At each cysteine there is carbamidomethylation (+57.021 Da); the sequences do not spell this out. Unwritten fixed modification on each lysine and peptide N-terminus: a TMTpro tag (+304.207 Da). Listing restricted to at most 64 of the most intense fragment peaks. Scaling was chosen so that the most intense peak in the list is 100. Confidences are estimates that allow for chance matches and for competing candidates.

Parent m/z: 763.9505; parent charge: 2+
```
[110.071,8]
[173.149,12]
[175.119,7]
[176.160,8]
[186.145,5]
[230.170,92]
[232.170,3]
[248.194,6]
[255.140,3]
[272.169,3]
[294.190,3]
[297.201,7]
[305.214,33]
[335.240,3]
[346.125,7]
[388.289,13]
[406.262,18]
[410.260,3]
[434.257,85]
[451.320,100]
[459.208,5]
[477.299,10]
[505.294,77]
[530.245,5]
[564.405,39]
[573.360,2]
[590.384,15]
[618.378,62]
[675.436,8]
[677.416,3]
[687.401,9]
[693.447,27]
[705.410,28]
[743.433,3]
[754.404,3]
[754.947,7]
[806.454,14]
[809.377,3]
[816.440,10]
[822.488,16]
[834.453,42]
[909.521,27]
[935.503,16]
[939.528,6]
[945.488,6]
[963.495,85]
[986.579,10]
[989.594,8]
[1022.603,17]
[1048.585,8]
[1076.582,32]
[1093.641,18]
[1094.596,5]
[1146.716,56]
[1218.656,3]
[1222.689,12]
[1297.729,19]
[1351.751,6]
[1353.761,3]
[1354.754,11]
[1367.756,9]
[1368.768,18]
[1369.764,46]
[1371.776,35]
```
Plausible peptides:
1. EALSEEIK (0.99)
Monoisotopic mass: 1525.8849 Da
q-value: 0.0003
Protein: Guanylate kinase (GUK1, Q16774)
Protein positions: 183-190
Protein's organism: Homo sapiens
Precursor neutral mass: 1525.886 Da
Fragment assignments:
  305.214 whole tag
  346.125 SEE internal
  406.262 a1
  434.257 b1
  451.320 y1
  459.208 LSEE internal
  477.299 a2
  505.294 b2
  564.405 y2
  590.384 a3
  618.378 b3
  675.436 y3-18
  677.416 a4
  687.401 b4-18
  693.447 y3
  705.410 b4
  754.947 parent-18^2
  806.454 a5
  816.440 b5-18
  822.488 y4
  834.453 b5
  909.521 y5
  935.503 a6
  945.488 b6-18
  963.495 b6
  1022.603 y6
  1048.585 a7
  1076.582 b7
  1093.641 y7

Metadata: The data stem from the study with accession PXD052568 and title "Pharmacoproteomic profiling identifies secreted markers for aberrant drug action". The material is from Homo sapiens. Secretome or cell samples prepared by SP3 with trypsin/LysC digestion, TMT or TMTpro labelling, and high-pH reversed-phase fractionation. Nano-LC C18 (50 cm) separation, data-dependent HCD on Q Exactive or Orbitrap Fusion Lumos. Experimental condition: strain: HepaRG. Proteins were digested with trypsin.